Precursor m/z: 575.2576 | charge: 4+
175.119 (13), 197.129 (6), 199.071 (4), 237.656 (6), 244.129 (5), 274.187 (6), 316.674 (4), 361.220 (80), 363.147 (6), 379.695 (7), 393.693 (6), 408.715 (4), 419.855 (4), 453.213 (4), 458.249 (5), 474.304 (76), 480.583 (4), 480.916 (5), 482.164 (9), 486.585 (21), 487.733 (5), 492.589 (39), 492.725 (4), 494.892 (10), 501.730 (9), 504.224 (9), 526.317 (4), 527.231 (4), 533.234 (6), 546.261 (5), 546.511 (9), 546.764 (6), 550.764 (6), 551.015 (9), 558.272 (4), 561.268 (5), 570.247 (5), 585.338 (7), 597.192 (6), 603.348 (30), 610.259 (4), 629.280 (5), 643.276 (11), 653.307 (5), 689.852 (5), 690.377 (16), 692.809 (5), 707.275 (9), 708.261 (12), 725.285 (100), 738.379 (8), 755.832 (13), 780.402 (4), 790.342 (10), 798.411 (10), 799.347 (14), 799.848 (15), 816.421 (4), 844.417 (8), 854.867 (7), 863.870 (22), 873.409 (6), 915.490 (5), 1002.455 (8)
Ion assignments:
175.119 → y1 +R
274.187 → y2 +V
361.220 → y3 +S
474.304 → y4 +I
237.656 → y4(2+)
603.348 → y5 +E
690.377 → y6 +S
244.129 → b2 +KD
610.259 → b5 +HND
725.285 → b6 +D
363.147 → b6(2+)
533.234 → b9(2+) +PKD
643.276 → b11(2+) +GY
692.809 → b12(2+) +V
585.338 → y5-H2O
816.421 → y8-H3PO4
408.715 → y8-H3PO4(2+)
915.490 → y9-H3PO4
458.249 → y9-H3PO4(2+)
689.852 → y13-H3PO4(2+)
738.379 → y14-H3PO4(2+)
707.275 → b6-H2O
708.261 → b6-NH3
755.832 → b14-H3PO4(2+)
799.347 → b15-H3PO4(2+)
863.870 → b16-H3PO4(2+)
550.764 → p-H3PO4(4+)
482.164 → internal-DHND
561.268 → internal-PKDGY
551.015 → p-H3PO4(4+) 13C
799.848 → b15-H3PO4(2+) 13C
Best match: KDHNDDPKDGYVS[Phospho]GSEISVR - 98%
PTMs: phosphorylation on S13 | Mass error: +2.2 ppm | Intensity explained: 68% | Cleavages seen: 12 of 19 | Precursor neutral mass: 2297.001 Da | Order not fixed by the main ion series: K1-D2, H3-D5, P7-D9, G10-Y11, S13-G14

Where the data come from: The study's record names Saccharomyces cerevisiae and Homo sapiens. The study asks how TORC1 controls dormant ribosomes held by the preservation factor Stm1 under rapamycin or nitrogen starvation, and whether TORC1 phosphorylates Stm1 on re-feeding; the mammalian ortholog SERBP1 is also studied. Cells lysed in guanidine HCl, reduced, alkylated with chloroacetamide, trypsin digested, C18 desalted, Fe(III)-IMAC phosphopeptide enrichment; EASY-nLC 1200 C18 nanoLC, Orbitrap Fusion Lumos DDA with HCD and Orbitrap MS2. Sample conditions: extract: phosphopeptides (Fe(III)-IMAC enrichment). Analysis was carried out on Orbitrap Fusion Lumos.